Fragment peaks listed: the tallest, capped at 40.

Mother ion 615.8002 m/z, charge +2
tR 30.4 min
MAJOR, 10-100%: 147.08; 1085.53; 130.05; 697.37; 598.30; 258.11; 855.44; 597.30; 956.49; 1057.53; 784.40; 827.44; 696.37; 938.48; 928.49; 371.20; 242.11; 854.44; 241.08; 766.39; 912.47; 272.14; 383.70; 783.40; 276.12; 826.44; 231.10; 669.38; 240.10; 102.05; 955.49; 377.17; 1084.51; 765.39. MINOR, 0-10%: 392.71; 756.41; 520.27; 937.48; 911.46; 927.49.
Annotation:
y1: 147.08
y1-NH3: 130.05
y2-H2O: 258.11
b5: 597.30
b6: 696.37
b3: 371.20
b8: 854.44
b2: 272.14
b7: 783.40
y2: 276.12
a8: 826.44
internal TE: 231.10
imm(E): 102.05
b9: 955.49
y3: 377.17
b7-H2O: 765.39
b9-H2O: 937.48
a9: 927.49
Peptide call: RDVPEVSATEQ
Probability: 99%
Mods: none
Elemental formula: C50H83N15O21
Calculated mass: 1229.5888 Da
Intensity explained: 44%
Cleavages seen: 8 of 10
Precursor neutral mass: 1229.586 Da
Cleavage: one end was not made by the enzyme
Order not shown by the fragments: R1-D2, P4-E5

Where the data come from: Material from Arabidopsis thaliana was analysed. Conditions of this sample: genotype: DCS2 overexpression (YFP tag); treatment: immunoprecipitation bait DCS2 (YFP tag). Protein cleavage by trypsin. How were the spectra acquired? On Orbitrap Fusion, using HCD.